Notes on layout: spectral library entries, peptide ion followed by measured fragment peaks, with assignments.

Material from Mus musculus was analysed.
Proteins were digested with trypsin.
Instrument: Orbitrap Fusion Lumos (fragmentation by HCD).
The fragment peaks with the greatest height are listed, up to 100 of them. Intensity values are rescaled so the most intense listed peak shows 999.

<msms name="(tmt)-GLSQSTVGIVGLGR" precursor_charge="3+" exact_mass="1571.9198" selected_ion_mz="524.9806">
<masses>671.420 501.315 402.246 785.435 539.339 376.276 487.308 803.446 959.535 615.366 684.388 770.488 400.276 934.555 702.398 614.398 230.170 469.297 504.334 178.200 691.470 342.697 486.324 775.452 175.119 215.114 663.474 299.181 587.372 136.076 287.192 759.420 754.438 480.330 143.118 419.753 871.536 933.551 638.408 902.513 674.403 690.466 384.216 393.222 367.245 327.203 372.281 332.241 198.087 753.434 289.195 767.426 232.140 183.149 181.061 270.181 275.699 178.207 158.092 958.566 597.356 662.472 484.288 224.139 491.303 738.456 331.740 173.128 171.113 367.209 328.198 654.393 671.352 459.314 837.501 345.225 120.081 153.066 819.528 171.076 354.752 862.570 243.665 244.093 724.419 452.335 299.208 228.134 708.395 226.671 922.547 187.107 412.292 240.668 125.071 923.515 874.520 865.472 459.769 741.408</masses>
<heights>999 386 356 333 310 308 303 292 292 275 273 262 221 172 161 153 150 140 135 115 104 103 98 95 93 93 88 87 79 77 74 73 73 73 71 67 67 65 62 61 60 60 59 59 58 56 55 54 51 47 46 46 46 45 45 43 41 40 40 40 39 39 36 36 36 36 35 35 35 34 32 32 31 31 31 31 30 30 28 27 26 26 25 25 25 23 23 23 22 22 22 21 21 21 21 21 21 20 20 20</heights>
<label>"y7" "y5" "y4" "b6-H2O" "" "" "b3" "b6" "b8" "b4" "b5-H2O" "y8" "b2" "" "b5" "y6" "tag ion" "b3-H2O" "" "" "" "" "" "a6" "y1" "y2-NH3" "" "" "a4" "" "b1" "" "" "" "GI-CO internal" "" "y9" "" "" "b7" "a5" "" "" "" "" "GIVG internal" "a2" "" "" "" "" "" "y2" "" "" "VGI internal" "" "" "y1-NH3" "y10" "b4-H2O" "" "y5-NH3" "" "" "" "" "" "GI internal" "" "y3-NH3" "y7-NH3" "" "a3" "" "y3" "" "" "" "" "" "" "" "" "" "" "" "GLG internal" "" "" "" "" "" "" "" "" "a7" "" "" ""</label>
</msms>
Certainty: confident

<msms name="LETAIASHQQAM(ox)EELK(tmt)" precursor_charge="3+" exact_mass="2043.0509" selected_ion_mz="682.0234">
<masses>376.276 215.139 489.360 243.134 747.444 618.402 901.518 230.170 650.364 830.481 1029.575 1158.636 326.171 178.205 344.182 1157.634 1012.554 225.098 727.387 397.208 424.194 648.352 552.252 1140.610 173.092 539.339 266.125 296.135 673.371 178.199 711.385 894.478 227.103 729.433 874.447 901.967 1094.578 709.364 136.076 145.097 286.176 213.087 869.970 966.518 680.353 647.850 175.119 623.289 965.517 1209.511 284.124 415.218 691.868 1206.507 837.423 1295.696 1093.572 138.055 505.318 157.133 759.383 908.458 783.927 353.157 185.128 815.926 197.129 481.216 608.317 673.338 359.240 1222.637 278.125 537.278 441.220 369.213 490.319 1208.512 600.393 1221.630 570.818 1076.546 665.337 736.374 197.103 1006.376 581.305 1011.565 654.364 553.309 1205.598 810.435 313.162 231.097 604.388 803.457 952.494 342.129 826.955 468.245</masses>
<heights>999 820 748 679 463 393 392 379 371 359 258 226 224 217 207 198 182 166 160 157 153 153 150 148 139 137 134 133 131 128 125 123 118 116 112 111 108 103 102 101 100 100 98 92 91 90 90 89 88 84 82 82 82 80 80 77 77 76 75 75 75 74 71 69 68 68 67 67 67 66 66 66 65 65 64 63 63 62 62 62 58 57 57 56 56 55 54 54 53 53 53 53 52 52 52 50 49 48 47 46</heights>
<label>"y1" "a2" "y2" "b2" "y4" "y3" "y6-CH4SO" "tag ion" "" "y5-CH4SO" "y7-CH4SO" "y8-CH4SO isotope" "b3-H2O" "" "b3" "y8-CH4SO" "" "" "" "b4-H2O" "ASHQ internal" "" "" "" "" "" "" "ASH internal" "" "" "" "y5" "" "y4-H2O" "" "" "" "" "" "" "TAI internal" "" "" "y6 isotope" "" "" "" "" "y6" "" "" "b4" "" "" "" "" "y7" "" "" "" "" "" "" "SHQ internal" "" "" "" "SHQQ internal" "" "" "" "y8 isotope" "ASH-H2O internal" "" "" "" "" "" "y3-H2O" "y8" "" "y7-NH3" "" "" "" "" "" "" "" "" "" "" "" "" "" "" "" "" "" ""</label>
</msms>
Certainty: confident

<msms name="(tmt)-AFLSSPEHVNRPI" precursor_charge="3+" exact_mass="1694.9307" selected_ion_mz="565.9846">
<masses>735.425 961.519 598.367 376.276 448.276 159.092 648.391 561.360 230.170 504.334 499.299 619.361 717.413 630.381 368.217 864.468 212.103 487.308 178.205 301.207 933.522 229.155 707.429 178.199 259.075 201.123 285.087 343.143 680.403 420.281 533.365 805.440 541.208 679.401 120.081 175.119 1135.583 370.220 183.149 559.218 330.112 211.144 1048.552 481.265 283.140 209.140 237.135 136.076 254.125 132.081 846.458 348.122 199.108 485.283 622.341 273.212 227.103 690.259 359.212 447.313 311.675 489.360 600.392 167.082 672.248 935.481 507.278 549.793 364.162 414.181 170.060 975.639 271.151 778.470 689.418 705.414 248.181 249.098 560.397 944.496 620.397 195.077 384.734 473.329 578.354 423.733 529.353 543.223 416.271 463.254 186.087 221.103 674.830 385.256 593.840 437.730 244.157 614.259 184.108 229.118</masses>
<heights>999 629 590 582 576 486 467 465 402 399 378 372 311 303 261 250 234 229 223 200 182 153 149 143 140 128 112 105 97 97 96 92 89 88 88 87 87 86 85 84 78 78 75 74 73 72 72 70 70 70 69 69 67 67 64 61 60 60 59 59 59 58 57 55 55 54 54 53 53 51 49 48 48 47 47 46 46 46 44 42 41 41 39 37 37 36 36 36 35 35 35 35 34 33 33 33 33 32 32 31</heights>
<label>"b5" "b7" "y5" "" "b2" "" "b4" "b3" "tag ion" "" "y4" "" "b5-H2O" "b4-H2O" "y6 2+" "y7" "" "" "" "b1" "a7" "y2" "a5" "" "" "LS internal" "" "" "" "a2" "a3" "" "" "" "Imm-F" "" "y10" "VNR internal" "" "" "" "y2-H2O" "y9" "y8 2+" "" "HV-CO internal" "HV internal" "" "" "" "y7-H2O" "" "PE-CO internal" "" "" "a1" "PE internal" "" "" "" "" "" "" "" "" "" "HVNR internal" "b8 2+" "PEH internal" "" "" "" "NR internal" "" "" "" "" "" "" "y8-NH3" "a4" "" "" "" "" "y7-H2O 2+" "" "" "" "" "" "" "" "y3" "" "" "" "" "" ""</label>
</msms>
Certainty: confident

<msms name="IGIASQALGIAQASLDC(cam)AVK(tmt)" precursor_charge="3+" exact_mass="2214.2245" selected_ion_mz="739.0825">
<masses>376.276 475.344 821.439 706.411 546.381 178.202 230.170 811.467 433.297 1021.554 641.362 200.103 120.081 934.523 606.381 1092.592 623.350 210.185 924.550 528.278 242.150 834.493 136.076 793.457 754.445 947.575 159.091 510.267 143.118 439.230 698.383 269.124 459.312 619.376 596.341 256.093 355.234 201.123 570.325 709.426 284.197 705.449 861.407 173.128 227.211 358.172 197.128 313.187 159.076 171.113 670.382 845.483 347.102 473.329 626.371 159.113 175.119 216.098 287.135 375.273 183.076 906.537 995.587 183.149 872.496 340.161 552.313 327.239 254.150 1011.574 613.367 471.256 185.128 353.182 212.103 463.308 489.359 457.240 382.208 1186.663 882.504 311.171 232.075 712.398 736.436 466.303 316.151 505.318 744.437 298.139 977.577 276.065 329.182 1075.575 310.213 323.135 803.430 624.334 1263.705 355.271</masses>
<heights>999 587 481 447 399 334 243 195 177 167 158 142 136 120 110 105 100 97 92 89 82 82 74 72 68 67 66 65 65 62 61 60 60 59 55 55 53 52 52 52 51 51 49 49 49 46 44 44 44 43 42 42 41 41 40 39 39 39 39 38 36 36 35 35 35 34 34 34 34 33 33 33 33 33 32 32 32 31 31 31 31 31 30 30 30 30 30 30 30 29 29 29 29 29 29 29 28 28 28 27</heights>
<label>"y1" "y2" "y5" "y4" "y3" "" "tag ion" "b9" "" "y7" "b7" "QA internal" "" "y6" "" "y8" "b7-H2O" "" "b10" "" "GIA internal" "" "" "b9-H2O" "b8" "" "" "" "a2" "" "" "ASQ-H2O internal" "" "" "" "" "b4" "SL internal" "b6" "" "b3" "" "" "SL-CO internal" "" "ASQA internal" "" "QAL internal" "AS internal" "b2" "" "" "DC(cam)A internal" "" "" "" "" "SQ internal" "ASQ internal" "" "" "b10-H2O" "b11" "" "" "" "b6-H2O" "a4" "" "" "a7" "" "IA internal" "" "" "" "" "" "" "" "" "" "C(cam)A internal" "" "b8-H2O" "" "SLD internal" "" "" "SLD-H2O internal" "b11-H2O" "DC(cam) internal" "GIAS internal" "y8-NH3" "" "" "y5-H2O" "b7-NH3" "b14-H2O" ""</label>
</msms>
Certainty: confident

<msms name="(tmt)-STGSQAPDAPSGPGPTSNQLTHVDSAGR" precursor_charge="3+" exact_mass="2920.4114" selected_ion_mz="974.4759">
<masses>761.400 690.363 390.210 1044.517 178.203 842.412 505.237 741.364 1285.627 213.087 733.405 955.493 1483.733 604.305 662.367 230.170 1284.630 1637.807 1482.731 1540.755 1539.754 1636.807 819.407 475.272 847.919 562.304 1879.912 1197.597 1386.682 1083.556 579.331 284.124 1782.867 1228.604 818.906 672.353 1267.614 1781.867 336.680 317.202 939.957 711.849 418.250 966.476 224.103 1693.825 1201.607 175.119 544.293 1466.707 1440.703 534.310 1133.380 1016.522 1464.716 238.119 185.092 1200.609 1780.859 1522.737 155.082 335.172 1181.575 931.455 1093.533 1385.671 782.380 744.374 353.823 1877.915 141.102 1392.659 1066.537 1859.945 839.409 845.524 812.387 232.140 272.650 352.161 559.304 243.109 157.097 716.374 330.142 303.177 661.596 517.364 533.768 260.719 392.191 313.423 381.703 191.293 220.745 171.113 167.082 172.632 152.615 155.208</masses>
<heights>999 637 582 556 472 421 314 313 280 265 204 202 199 198 174 164 164 164 161 153 140 137 136 135 133 129 120 116 116 115 106 105 104 104 97 92 90 81 78 76 73 73 71 70 68 67 65 64 60 58 57 57 56 56 55 54 53 51 51 50 50 49 49 48 47 47 47 46 45 45 45 44 44 44 44 43 43 42 41 41 40 39 39 39 38 38 38 37 35 35 34 34 34 33 33 32 29 28 28 28</heights>
<label>"b6" "b5" "y4" "b9" "" "y8" "y5" "y7" "b12" "PD internal" "a6" "y9" "y14 isotope" "y6" "a5" "tag ion" "y12" "b16" "y14" "y15 isotope" "y15" "y16" "y16 2+ isotope" "b3" "" "b4" "" "y11" "" "y10" "" "APD internal" "y18 2nd isotope" "b11" "y16 2+" "b5-H2O" "b12-H2O" "y18 isotope" "" "b1" "" "" "b2" "" "" "y17" "a11 isotope" "y1" "b4-H2O" "" "" "a4" "" "a9" "y14-H2O" "" "PS internal" "a11" "y18" "y15-NH3" "GP internal" "" "" "" "" "y13" "" "b6-NH3" "" "y19" "" "" "y10-NH3" "" "" "" "" "y2" "" "HVD internal" "" "NQ internal" "PS-CO internal" "" "SNQ internal" "y3" "" "" "y10-NH3 2+" "" "" "" "" "" "" "" "PS-H2O internal" "" "" ""</label>
</msms>
Certainty: confident

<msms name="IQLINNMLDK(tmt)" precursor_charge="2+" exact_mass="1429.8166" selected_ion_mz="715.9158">
<masses>242.150 376.276 963.513 604.387 491.303 355.234 230.170 735.428 849.470 1076.597 225.123 946.486 1189.681 229.093 214.155 199.180 974.481 1059.571 1087.565 178.200 832.444 360.134 342.177 228.134 1172.654 208.097 227.175 614.372 929.460 566.293 338.208 617.660 294.145 343.107 178.206 325.151 224.139 473.218 313.244 197.128 330.270 617.493 337.223 549.267 341.218 815.416 310.213 320.197 586.303 456.192 438.235 212.067 745.411 292.202 428.196 474.277 196.144 183.113 501.287 468.319 793.664 793.916 451.267 586.377 945.506 617.327 493.278 860.439 697.334 455.262 928.476 393.249 246.090 510.303 280.166 1042.545 410.240 859.454 473.292 734.421 569.275 521.273 176.160 541.280 650.369 356.193 904.475 188.159 201.098 331.255 524.256 679.377 634.357 407.229 469.277</masses>
<heights>999 659 524 492 430 324 311 269 252 231 169 161 144 88 86 79 65 61 57 53 52 51 39 39 39 36 36 32 31 31 30 30 29 28 25 24 24 23 22 22 21 21 21 20 20 19 19 19 18 18 18 18 17 17 17 17 17 16 16 16 16 16 15 15 15 14 14 14 13 13 13 13 13 13 13 13 12 12 12 12 12 12 12 11 11 11 11 11 11 10 10 10 10 10 10</heights>
<label>"b2" "y1" "y6" "y3" "y2" "b3" "tag ion" "y4" "y5" "y7" "b2-NH3" "y6-NH3" "y8" "NN internal" "a2" "LI-CO internal" "" "y7-NH3" "" "" "y5-NH3" "NNM internal" "INN internal" "IN internal" "y8-NH3" "" "LI internal" "" "" "" "b3-NH3" "" "" "" "" "" "b2-H2O" "INNM internal" "" "" "" "" "b3-H2O" "" "LIN internal" "" "" "" "" "" "" "" "" "" "" "y2-NH3" "" "" "" "b4" "" "" "" "y3-H2O" "y6-H2O" "" "" "" "" "LINN internal" "" "" "NM internal" "" "" "" "" "" "y2-H2O" "" "" "" "" "" "y9-H2O 2+" "" "" "" "NN-CO internal" "" "" "b6-NH3" "" "" "QLIN internal"</label>
</msms>
Certainty: confident